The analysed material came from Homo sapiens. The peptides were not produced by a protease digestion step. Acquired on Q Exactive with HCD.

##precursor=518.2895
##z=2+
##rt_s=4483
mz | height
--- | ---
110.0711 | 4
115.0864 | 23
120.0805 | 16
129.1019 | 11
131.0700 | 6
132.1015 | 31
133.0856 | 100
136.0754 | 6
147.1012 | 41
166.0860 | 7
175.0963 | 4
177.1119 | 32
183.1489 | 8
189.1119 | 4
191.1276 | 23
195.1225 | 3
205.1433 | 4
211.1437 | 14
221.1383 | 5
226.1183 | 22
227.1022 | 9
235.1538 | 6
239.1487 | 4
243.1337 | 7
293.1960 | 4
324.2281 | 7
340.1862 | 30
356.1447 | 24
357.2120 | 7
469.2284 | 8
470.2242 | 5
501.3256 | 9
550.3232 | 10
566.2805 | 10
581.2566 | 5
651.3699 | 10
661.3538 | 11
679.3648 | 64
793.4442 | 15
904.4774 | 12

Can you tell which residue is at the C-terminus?
L/I, leucine or isoleucine.

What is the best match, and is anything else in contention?
1) LPLPEEPQL - 0.98

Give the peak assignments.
{"132.1015": "y(1)", "357.2120": "y(3)", "211.1437": "b(2)", "324.2281": "b(3)", "550.3232": "b(5)", "679.3648": "b(6)", "904.4774": "b(8)", "243.1337": "y(2)-NH3", "340.1862": "y(3)-NH3", "469.2284": "y(4)-NH3", "661.3538": "b(6)-H2O", "183.1489": "a(2)", "651.3699": "a(6)", "356.1447": "int(PEE)", "566.2805": "int(PLPEE)", "581.2566": "int(PEEPQ)"}